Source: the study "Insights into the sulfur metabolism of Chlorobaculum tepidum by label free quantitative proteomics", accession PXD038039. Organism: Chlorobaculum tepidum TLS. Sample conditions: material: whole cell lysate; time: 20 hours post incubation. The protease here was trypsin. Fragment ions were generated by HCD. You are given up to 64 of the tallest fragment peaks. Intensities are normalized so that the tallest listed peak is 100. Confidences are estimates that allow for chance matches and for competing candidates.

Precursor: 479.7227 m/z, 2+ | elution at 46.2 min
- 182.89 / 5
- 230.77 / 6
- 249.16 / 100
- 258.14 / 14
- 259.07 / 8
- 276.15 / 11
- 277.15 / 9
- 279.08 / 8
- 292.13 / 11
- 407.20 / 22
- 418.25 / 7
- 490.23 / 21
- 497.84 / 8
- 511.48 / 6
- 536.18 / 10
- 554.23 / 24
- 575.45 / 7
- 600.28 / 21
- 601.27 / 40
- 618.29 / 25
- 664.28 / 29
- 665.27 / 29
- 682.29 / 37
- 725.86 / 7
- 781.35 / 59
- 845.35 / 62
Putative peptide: LYQM[+15.9949]MEK
Chance of being right: 0.90
Other candidates: LYQMM[+15.9949]EK (confidence 0.05)
Modified residues: oxidation on M4
Molecular formula: C41H67N9O13S2
Intensity explained: 81%
Cleavages seen: 5 of 6
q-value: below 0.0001
Organism: Chlorobaculum tepidum
Residues whose order the peaks leave open: E6-K7
Peak labels, taking the likeliest candidate:
- 182.89 / 5 unassigned
- 230.77 / 6 unassigned
- 249.16 / 100 a2
- 258.14 / 14 y2-H2O
- 259.07 / 8 unassigned
- 276.15 / 11 y2
- 277.15 / 9 b2
- 279.08 / 8 internal M[+15.9949]M
- 292.13 / 11 internal YQ
- 407.20 / 22 y3
- 418.25 / 7 unassigned
- 490.23 / 21 y4-CH4SO
- 497.84 / 8 unassigned
- 511.48 / 6 unassigned
- 536.18 / 10 internal QM[+15.9949]ME
- 554.23 / 24 y4
- 575.45 / 7 unassigned
- 600.28 / 21 unassigned
- 601.27 / 40 unassigned
- 618.29 / 25 y5-CH4SO
- 664.28 / 29 y5-H2O
- 665.27 / 29 y5-NH3
- 682.29 / 37 y5
- 725.86 / 7 unassigned
- 781.35 / 59 y6-CH4SO
- 845.35 / 62 y6